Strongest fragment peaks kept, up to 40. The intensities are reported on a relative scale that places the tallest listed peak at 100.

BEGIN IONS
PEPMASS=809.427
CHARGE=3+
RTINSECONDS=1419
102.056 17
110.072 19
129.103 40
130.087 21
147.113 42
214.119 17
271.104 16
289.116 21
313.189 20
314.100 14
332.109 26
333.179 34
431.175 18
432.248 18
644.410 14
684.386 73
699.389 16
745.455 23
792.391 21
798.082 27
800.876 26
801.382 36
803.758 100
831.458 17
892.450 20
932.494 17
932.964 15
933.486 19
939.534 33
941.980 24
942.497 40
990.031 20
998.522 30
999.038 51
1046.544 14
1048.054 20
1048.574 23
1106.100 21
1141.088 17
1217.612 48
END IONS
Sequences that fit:
* ESDVIVRFQGGNNAGHTVLVGEK, probability 90%
PTMs: none
Theoretical neutral mass: 2425.2350 Da
Intensity explained: 52%
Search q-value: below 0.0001
Source protein: Adenylosuccinate synthetase (purA, Q725K9)
Residues: 26-48
Species: Nitratidesulfovibrio vulgaris
Observed mass: 2425.259 Da
Order not fixed by the main ion series: E1-D3, R7-A14, G15-H16, V18-L19, G21-E22
Peaks accounted for:
- a1+, 102.056
- immonium H, 110.072
- y1-H2O+, 129.103
- y1-NH3+, 130.087
- y1+, 147.113
- b3-H2O+, 314.100
- b3+, 332.109
- y3+, 333.179
- b4+, 431.175
- y4+, 432.248
- y6+, 644.410
- y7+, 745.455
- parent-NH3+++, 803.758
- y17++, 892.450
- b18-NH3++, 932.964
- y18-NH3++, 933.486
- y9+, 939.534
- y18++, 941.980
- y19-NH3++, 990.031
- y19++, 998.522
- y20++, 1048.054
Looks chimeric with: SGGSIGNNTFPGHVFK, charge 2, m/z 809.90; its peaks: b4+ 289.116, y6+ 684.386, y7+ 831.458, y9+ 1046.544, y11+ 1217.612

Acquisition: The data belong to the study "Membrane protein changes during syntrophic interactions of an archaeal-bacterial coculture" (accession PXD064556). The study's record names Nitratidesulfovibrio vulgaris str. Hildenborough and Methanococcus maripaludis S2. The sample: material: whole cells; medium: CCMA medium, anaerobic, 37 °C; time: stationary phase. Proteolytic enzyme: trypsin. Recorded with HCD fragmentation (instrument: Orbitrap Exploris 480).